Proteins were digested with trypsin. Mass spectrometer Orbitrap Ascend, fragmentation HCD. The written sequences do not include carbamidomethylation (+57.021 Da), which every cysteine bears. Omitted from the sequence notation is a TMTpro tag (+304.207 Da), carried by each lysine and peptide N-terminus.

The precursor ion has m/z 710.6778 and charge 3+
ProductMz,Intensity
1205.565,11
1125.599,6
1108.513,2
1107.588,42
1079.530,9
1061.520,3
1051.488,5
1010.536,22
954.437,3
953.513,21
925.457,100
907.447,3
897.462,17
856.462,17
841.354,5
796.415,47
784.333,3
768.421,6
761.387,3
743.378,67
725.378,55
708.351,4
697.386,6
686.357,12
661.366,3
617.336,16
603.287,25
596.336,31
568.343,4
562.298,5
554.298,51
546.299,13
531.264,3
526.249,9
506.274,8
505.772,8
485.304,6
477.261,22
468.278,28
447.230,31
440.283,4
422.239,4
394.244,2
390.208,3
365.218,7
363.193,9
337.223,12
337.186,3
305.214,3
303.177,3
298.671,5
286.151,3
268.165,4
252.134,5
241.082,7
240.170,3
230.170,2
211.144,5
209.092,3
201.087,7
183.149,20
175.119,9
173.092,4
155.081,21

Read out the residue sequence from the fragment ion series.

Given a precursor m/z of 710.6778 and a charge of 3+, the neutral mass equals 2129.012 Da.

Stepping through the y ions from the C-terminus, beginning from water plus a proton (19.018):
y1 175.119: +156.101 = R
y2 303.177: +128.058 = Q
y3 390.208: +87.031 = S
y4 447.230: +57.022 = G
y5 546.299: +99.069 = V
y6 617.336: +71.037 = A
y7 784.333: +166.997 = S(+79.97)
y8 841.354: +57.021 = G
y9 954.437: +113.083 = L/I
y10 1051.488: +97.051 = P
y11 1108.513: +57.025 = G
y12 1205.565: +97.052 = P
Remaining mass between the last y ion and MH+: 924.45 = a stretch of undetermined residues

b series from the N-terminal end, starting value H+ (1.007):
b1 468.278: +467.271 = Y with the terminal +304.21
b2 596.336: +128.058 = Q
b3 725.378: +129.042 = E
b4 796.415: +71.037 = A
b5 925.457: +129.042 = E
b7 1079.530: +154.073 = a gap that may be G + P (this step gives no order)

Matched to YQEAEPGPLGS[Phospho]AVGSQR, 2129.012 Da calc. The masses do not tell L from I, so that choice is not read from the ladders.

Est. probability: 0.99
Ion assignments:
  175.119 y1
  303.177 y2
  390.208 y3
  447.230 y4
  546.299 y5
  617.336 y6
  784.333 y7
  841.354 y8
  954.437 y9
  1051.488 y10
  526.249 y10 2+
  1108.513 y11
  1205.565 y12
  603.287 y12 2+
  468.278 b1
  596.336 b2
  725.378 b3
  796.415 b4
  925.457 b5
  1079.530 b7
  286.151 y2-NH3
  686.357 y7-H3PO4
  743.378 y8-H3PO4
  856.462 y9-H3PO4
  953.513 y10-H3PO4
  477.261 y10-H3PO4 2+
  1010.536 y11-H3PO4
  505.772 y11-H3PO4 2+
  1107.588 y12-H3PO4
  554.298 y12-H3PO4 2+
  708.351 b3-NH3
  907.447 b5-H2O
  1061.520 b7-H2O
  440.283 a1
  568.343 a2
  697.386 a3
  768.421 a4
  897.462 a5
  155.081 int PG
  173.092 int EA-CO
  183.149 int PL-CO
  201.087 int EA
  211.144 int PL
  252.134 int PGP
  268.165 int GPL
  365.218 int PGPL
  422.239 int PGPLG
  305.214 tag ion
  506.274 y11-H3PO4 2+ M+1